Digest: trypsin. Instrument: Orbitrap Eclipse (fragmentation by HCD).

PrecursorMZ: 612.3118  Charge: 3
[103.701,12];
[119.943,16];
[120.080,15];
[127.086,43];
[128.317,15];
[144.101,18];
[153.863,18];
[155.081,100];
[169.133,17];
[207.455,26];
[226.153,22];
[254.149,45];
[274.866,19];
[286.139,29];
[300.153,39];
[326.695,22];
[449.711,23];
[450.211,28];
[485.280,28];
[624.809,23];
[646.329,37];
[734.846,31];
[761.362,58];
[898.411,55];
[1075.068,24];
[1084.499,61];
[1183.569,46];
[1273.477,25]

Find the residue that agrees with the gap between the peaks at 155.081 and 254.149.
Spacing 99.068 -> valine (V), residue mass 99.068.

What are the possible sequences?
GPVIDAVVWHDGEVWR, probability 99%

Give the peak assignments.
155.081 b2 | 1084.499 y8 | 761.362 y6 | 898.411 y7 | 1183.569 y9 | 254.149 b3 | 127.086 a2 | 300.153 internal IDA | 646.329 y5 | 734.846 y12++ | 286.139 internal DAV | 449.711 y7++ | 226.153 a3

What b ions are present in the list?
b2 and b3.

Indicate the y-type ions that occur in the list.
y5, y6, y7, y8, y9 and y12.

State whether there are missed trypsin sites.
Zero.

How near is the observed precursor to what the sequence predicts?
The calculated m/z equals 612.3127; accordingly, the error equals -1.4 ppm.